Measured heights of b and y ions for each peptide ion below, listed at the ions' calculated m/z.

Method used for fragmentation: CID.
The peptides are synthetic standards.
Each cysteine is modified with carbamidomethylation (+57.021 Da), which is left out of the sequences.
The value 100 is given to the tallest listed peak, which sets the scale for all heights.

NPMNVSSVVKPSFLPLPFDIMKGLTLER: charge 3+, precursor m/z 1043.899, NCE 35
343.143 8 b3
344.703 2 y6^2
408.751 2 y7^2
417.246 7 y3
457.186 7 b4
474.271 4 y8^2
518.293 9 y4
530.813 7 y9^2
556.255 13 b5
577.305 4 b11^2
588.326 7 y10^2
631.377 5 y5
643.287 8 b6
688.399 40 y6
694.356 5 b13^2
710.387 89 y12^2
730.319 4 b7
750.898 6 b14^2
766.929 4 y13^2
799.424 12 b15^2
815.455 67 y14^2
816.494 49 y7
829.387 13 b8
855.966 15 b16^2
871.997 13 y15^2
904.492 7 b17^2
928.456 24 b9
945.531 17 y16^2
947.534 20 y8
978.027 14 b18^2
989.048 13 y17^2
1035.540 3 b19^2
1056.551 4 b10
1060.618 19 y9
1092.082 6 b20^2
1101.621 13 y19^2
1151.156 19 y20^2
1153.603 18 b11
1157.602 12 b21^2
1175.645 13 y10
1200.690 27 y21^2
1221.650 5 b22^2
1240.635 6 b12
1244.206 24 y22^2
1250.161 9 b23^2
1287.722 100 y23^2
1306.703 4 b24^2
1322.714 11 y11
1337.256 16 y24^2
1357.226 5 b25^2
1387.704 13 b13
1394.277 12 y25^2
1413.768 4 b26^2
1419.766 70 y12
1459.798 9 y26^2
1500.788 27 b14
1508.324 4 y27^2
1532.850 5 y13
1597.841 1 b15
1629.903 44 y14
1710.925 16 b16
1742.987 4 y15

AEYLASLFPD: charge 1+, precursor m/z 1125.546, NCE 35
548.271 3 b5
635.304 2 b6
748.388 14 b7
895.456 100 b8
992.509 2 b9

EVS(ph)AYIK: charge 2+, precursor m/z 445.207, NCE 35
147.113 3 y1
260.197 2 y2
380.686 1 y6^2
396.117 100 b3
423.260 9 y3
630.217 1 b5
743.301 2 b6

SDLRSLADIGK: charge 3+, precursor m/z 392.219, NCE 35
203.066 14 b2
204.134 3 y2
216.626 1 y4^2
236.629 1 b4^2
252.145 3 y5^2
317.218 11 y3
336.687 14 b6^2
352.203 1 y7^2
372.206 8 b7^2
429.719 3 b8^2
430.253 10 y8^2
432.245 16 y4
472.251 4 b4
486.795 100 y9^2
503.282 32 y5
544.309 15 y10^2
559.283 2 b5
672.367 3 b6
743.405 1 b7